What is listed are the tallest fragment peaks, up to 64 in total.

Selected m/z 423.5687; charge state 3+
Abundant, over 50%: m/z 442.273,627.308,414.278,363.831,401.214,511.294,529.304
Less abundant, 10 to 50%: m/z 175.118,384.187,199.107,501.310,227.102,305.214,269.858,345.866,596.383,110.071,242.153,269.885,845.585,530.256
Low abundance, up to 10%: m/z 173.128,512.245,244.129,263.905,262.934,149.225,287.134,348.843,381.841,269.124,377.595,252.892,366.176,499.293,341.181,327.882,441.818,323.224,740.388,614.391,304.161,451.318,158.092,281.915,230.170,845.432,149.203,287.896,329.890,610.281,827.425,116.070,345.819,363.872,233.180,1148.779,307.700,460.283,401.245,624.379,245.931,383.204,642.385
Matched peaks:
mz,ion
110.071,imm. H
158.092,y1-NH3
175.118,y1
199.107,internal-PE-CO
227.102,internal-PE
287.134,y2-NH3
304.161,y2
305.214,whole tag
383.204,y3-H2O
384.187,y3-NH3
401.214,y3
414.278,a1
442.273,b1
501.310,a2
511.294,b2-H2O
512.245,y4-H2O
529.304,b2
530.256,y4
610.281,y5-NH3
614.391,a3
624.379,b3-H2O
627.308,y5
642.385,b3
740.388,y6
827.425,y7
Rank 1: (tmtpro)-HSLPEPER (confidence 99%)
Modifications: a TMTpro tag on the N-terminus
Theoretical neutral mass: 1267.6845 Da
Precursor error: -0.2 ppm
Explained intensity: 71%
Cleavages seen: 7 of 7
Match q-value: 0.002
Protein match: Ryanodine receptor 1 (Ryr1, E9PZQ0)
Position in protein: 912-919
Organism: Mus musculus
Termini: one end was not made by the enzyme

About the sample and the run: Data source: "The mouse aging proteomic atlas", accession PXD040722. The biological material was derived from Mus musculus. The peptides come from proteins digested with trypsin. Measurements were performed with Orbitrap Fusion Lumos as the instrument.